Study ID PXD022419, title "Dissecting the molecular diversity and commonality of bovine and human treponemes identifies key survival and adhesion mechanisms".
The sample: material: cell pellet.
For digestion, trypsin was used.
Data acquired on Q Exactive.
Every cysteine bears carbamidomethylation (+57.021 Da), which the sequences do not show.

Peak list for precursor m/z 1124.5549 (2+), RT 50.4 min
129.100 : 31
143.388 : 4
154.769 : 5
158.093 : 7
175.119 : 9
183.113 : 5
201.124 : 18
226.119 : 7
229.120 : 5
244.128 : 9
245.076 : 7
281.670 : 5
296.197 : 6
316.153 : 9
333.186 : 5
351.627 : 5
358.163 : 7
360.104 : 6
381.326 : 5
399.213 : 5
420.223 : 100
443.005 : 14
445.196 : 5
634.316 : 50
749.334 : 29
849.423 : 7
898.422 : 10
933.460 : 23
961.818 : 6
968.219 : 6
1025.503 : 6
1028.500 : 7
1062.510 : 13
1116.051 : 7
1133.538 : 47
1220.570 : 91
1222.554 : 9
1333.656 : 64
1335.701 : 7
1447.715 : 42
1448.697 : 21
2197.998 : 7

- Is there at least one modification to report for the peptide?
  The answer is no.

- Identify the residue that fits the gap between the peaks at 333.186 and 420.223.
  The two peaks differ by 87.037; this matches serine (S), residue mass 87.032.

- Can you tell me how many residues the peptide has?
  Length: 21 residues.

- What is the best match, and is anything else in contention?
  LSLDEDKNLSAEAIDVDSGTR, probability 0.99

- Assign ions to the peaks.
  {"y1": 175.119, "y3": 333.186, "y4": 420.223, "y6": 634.316, "y7": 749.334, "y9": 933.460, "y10": 1062.510, "y11": 1133.538, "y12": 1220.570, "y13": 1333.656, "y14": 1447.715, "b2": 201.124, "y1-NH3": 158.093, "b2-H2O": 183.113, "b3-H2O": 296.197, "b8-NH3": 898.422, "b20-H2O^2+": 1028.500, "precursor-NH3^2+": 1116.051, "int(LD)": 229.120, "int(DK)": 244.128, "int(DE)": 245.076, "int(LDE)": 358.163, "int(DED)": 360.104}

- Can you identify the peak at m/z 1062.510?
  At m/z 1062.510 the ion is y10, which denotes the last 10 residues (EAIDVDSGTR), charge 1+.

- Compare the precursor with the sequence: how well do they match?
  The mass error is +3.8 ppm, as the calculated m/z is 1124.5506.